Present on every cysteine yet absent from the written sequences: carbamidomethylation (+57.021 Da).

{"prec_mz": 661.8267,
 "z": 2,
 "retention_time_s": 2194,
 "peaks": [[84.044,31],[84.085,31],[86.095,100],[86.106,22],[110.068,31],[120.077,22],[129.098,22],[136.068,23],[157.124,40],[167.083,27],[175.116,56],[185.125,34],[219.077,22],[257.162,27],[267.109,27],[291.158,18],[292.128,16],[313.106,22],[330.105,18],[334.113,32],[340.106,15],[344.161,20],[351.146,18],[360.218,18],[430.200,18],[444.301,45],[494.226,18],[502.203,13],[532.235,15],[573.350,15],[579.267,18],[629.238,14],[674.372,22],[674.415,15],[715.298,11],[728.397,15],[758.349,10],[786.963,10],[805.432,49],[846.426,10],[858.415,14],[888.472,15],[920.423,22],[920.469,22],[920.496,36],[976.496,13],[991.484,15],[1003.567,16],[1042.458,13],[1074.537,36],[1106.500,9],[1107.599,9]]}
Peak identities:
- 84.044: immonium E-H2O
- 86.095: immonium L/I
- 175.116: y1+
- 185.125: b2+
- 257.162: y2-NH3+
- 334.113: AM[Oxidation]D internal
- 444.301: y4+
- 573.350: y5+
- 674.372: y6+
- 805.432: y7+
- 920.469: y8+
- 1074.537: y10-CH4SO+
Likeliest peptide: AIAM[Oxidation]DMTEGLVR (0.99)
Mods: oxidation on M4 | Formula: C54H95N15O19S2 | Theoretical neutral mass: 1321.6370 Da | Error: +1.4 ppm | Share of listed intensity explained: 39%

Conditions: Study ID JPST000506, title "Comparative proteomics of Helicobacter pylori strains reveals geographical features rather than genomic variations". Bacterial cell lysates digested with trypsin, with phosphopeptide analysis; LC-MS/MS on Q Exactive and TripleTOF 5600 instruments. Experimental condition: organism: Helicobacter pylori. Digestion was done with trypsin.